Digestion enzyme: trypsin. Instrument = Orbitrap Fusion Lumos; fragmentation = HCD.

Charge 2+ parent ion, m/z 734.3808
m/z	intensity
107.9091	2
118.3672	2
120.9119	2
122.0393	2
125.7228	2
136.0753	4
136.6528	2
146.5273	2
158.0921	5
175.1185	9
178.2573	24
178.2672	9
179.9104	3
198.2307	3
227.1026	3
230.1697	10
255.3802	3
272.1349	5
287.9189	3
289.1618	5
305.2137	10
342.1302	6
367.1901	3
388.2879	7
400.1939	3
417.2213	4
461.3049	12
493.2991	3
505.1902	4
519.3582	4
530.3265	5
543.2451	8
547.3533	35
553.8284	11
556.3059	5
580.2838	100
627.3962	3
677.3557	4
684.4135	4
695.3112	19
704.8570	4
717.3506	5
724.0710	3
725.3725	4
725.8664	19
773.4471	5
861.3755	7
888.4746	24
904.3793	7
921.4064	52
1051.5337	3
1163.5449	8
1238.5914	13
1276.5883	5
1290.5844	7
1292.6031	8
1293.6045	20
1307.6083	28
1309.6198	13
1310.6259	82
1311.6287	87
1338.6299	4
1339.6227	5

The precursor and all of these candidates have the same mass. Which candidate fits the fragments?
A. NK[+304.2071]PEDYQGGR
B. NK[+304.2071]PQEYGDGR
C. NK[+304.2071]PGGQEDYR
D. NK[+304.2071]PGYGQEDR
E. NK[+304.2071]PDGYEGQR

The answer is A. The number of matched b and y ions is 11 for A, 4 for B, 4 for C, 4 for D and 4 for E.

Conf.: 99%
Peak assignments:
175.12,y1
289.16,y3
417.22,y4
580.28,y5
695.31,y6
921.41,y8
677.36,y9²⁺
547.35,b2
773.45,b4
888.47,b5
1051.53,b6
158.09,y1-NH3
272.13,y3-NH3
400.19,y4-NH3
904.38,y8-NH3
530.33,b2-NH3
519.36,a2
725.37,parent-H2O²⁺
725.87,parent-NH3²⁺
227.10,int PE
342.13,int PED
505.19,int PEDY
136.08,imm. Y
305.21,whole tag